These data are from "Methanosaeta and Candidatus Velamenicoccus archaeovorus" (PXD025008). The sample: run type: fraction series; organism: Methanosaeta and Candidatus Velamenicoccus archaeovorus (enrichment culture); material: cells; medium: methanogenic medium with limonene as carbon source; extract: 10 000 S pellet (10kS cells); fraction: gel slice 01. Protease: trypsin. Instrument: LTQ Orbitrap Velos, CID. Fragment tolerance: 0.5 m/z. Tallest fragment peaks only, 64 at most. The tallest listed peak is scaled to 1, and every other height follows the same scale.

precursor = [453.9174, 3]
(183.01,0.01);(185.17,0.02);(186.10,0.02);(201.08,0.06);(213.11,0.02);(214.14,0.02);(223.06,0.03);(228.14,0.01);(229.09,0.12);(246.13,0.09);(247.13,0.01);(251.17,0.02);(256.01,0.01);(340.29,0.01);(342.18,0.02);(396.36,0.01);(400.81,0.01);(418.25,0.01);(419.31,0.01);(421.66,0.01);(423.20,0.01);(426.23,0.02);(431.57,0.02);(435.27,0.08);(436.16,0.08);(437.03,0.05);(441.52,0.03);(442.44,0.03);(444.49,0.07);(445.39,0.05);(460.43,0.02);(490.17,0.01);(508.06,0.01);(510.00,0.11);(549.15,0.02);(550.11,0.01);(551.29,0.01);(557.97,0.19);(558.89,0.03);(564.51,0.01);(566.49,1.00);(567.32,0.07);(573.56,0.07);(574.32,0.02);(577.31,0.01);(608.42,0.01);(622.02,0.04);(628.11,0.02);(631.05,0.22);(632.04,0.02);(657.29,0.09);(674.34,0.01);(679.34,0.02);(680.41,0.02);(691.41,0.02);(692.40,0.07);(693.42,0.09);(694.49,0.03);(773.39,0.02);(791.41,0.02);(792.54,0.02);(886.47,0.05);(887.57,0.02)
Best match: VEIVKVDSEDVK
How sure: 99%
Mods: none; Intensity explained: 60%; Bond coverage: 6 of 11; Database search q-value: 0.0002; Observed mass: 1358.730 Da
Peak assignments:
y2+	246.13
y6+	692.40
y9++	510.00
y10++	566.49
y11++	631.05
b2+	229.09
b3+	342.18
b8++	436.16
b10++	557.97
y7-H2O+	773.39
y11-H2O++	622.02
a2+	201.08